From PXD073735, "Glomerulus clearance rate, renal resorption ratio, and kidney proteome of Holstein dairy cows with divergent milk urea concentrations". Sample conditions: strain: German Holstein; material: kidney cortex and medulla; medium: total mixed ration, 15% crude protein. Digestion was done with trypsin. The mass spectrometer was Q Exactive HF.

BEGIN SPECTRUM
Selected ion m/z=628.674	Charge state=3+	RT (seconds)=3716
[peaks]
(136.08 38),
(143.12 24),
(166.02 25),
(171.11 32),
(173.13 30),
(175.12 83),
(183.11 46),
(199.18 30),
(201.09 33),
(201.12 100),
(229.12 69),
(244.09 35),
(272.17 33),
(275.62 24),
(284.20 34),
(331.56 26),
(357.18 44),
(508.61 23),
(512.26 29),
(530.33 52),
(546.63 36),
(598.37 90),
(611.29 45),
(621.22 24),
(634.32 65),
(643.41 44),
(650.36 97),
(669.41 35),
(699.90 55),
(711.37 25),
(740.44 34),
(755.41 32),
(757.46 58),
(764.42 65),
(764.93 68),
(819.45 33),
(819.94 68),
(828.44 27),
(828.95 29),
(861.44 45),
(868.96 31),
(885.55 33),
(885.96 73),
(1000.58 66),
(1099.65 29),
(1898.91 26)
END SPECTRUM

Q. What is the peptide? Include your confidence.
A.
1. LDQEVAEVDKNIELLR, probability 99%

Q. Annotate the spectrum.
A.
175.12,y_1 +R
530.33,y_4 +ELL
643.41,y_5 +I
757.46,y_6 +N
885.55,y_7 +K
1000.58,y_8 +D
1099.65,y_9 +V
650.36,y_11²⁺ +AE
699.90,y_12²⁺ +V
764.42,y_13²⁺ +E
885.96,y_15²⁺ +DQ
229.12,b_2 +LD
357.18,b_3 +Q
755.41,y_13-H2O²⁺
819.45,y_14-H2O²⁺
819.94,y_14-NH3²⁺
201.12,a_2
143.12,int(VA-CO)
171.11,int(VA)
201.09,int(AE)
244.09,int(DQ)
764.93,y_13²⁺ M+1

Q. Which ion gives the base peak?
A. Identity of m/z 201.12: a_2 - the first 2 residues (LD), charge 1+, minus CO.

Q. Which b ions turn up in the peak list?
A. b2 and b3.

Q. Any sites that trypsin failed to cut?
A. missed=1; after K10.